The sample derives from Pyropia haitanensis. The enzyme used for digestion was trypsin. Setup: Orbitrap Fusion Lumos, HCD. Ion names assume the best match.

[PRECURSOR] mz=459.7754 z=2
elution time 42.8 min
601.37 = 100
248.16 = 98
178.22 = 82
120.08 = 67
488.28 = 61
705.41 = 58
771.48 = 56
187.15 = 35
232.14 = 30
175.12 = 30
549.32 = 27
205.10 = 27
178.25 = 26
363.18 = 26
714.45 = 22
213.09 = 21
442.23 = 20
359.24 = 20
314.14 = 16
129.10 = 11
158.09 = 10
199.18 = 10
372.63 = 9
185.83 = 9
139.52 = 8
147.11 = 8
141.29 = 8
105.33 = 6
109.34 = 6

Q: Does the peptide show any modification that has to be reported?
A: None to report.

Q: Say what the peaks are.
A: {"imm F": 120.08, "y1-17": 158.09, "y1": 175.12, "b2": 205.10, "y3": 359.24, "y4": 488.28, "y5": 601.37, "y6": 714.45, "y7": 771.48}

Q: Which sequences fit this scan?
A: FGIIEIAR (prob. 0.99)

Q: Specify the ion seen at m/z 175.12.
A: Assignment for m/z 175.12: y1, i.e. the last residue (R), charge 1+.

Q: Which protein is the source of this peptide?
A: Acetolactate synthase small subunit (ilvH, Q1XDQ7, Pyropia yezoensis), residues 141 to 148 (other genes whose proteins hold it: 1).

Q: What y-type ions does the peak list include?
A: y1, y3, y4, y5, y6 and y7.

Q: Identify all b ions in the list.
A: b2.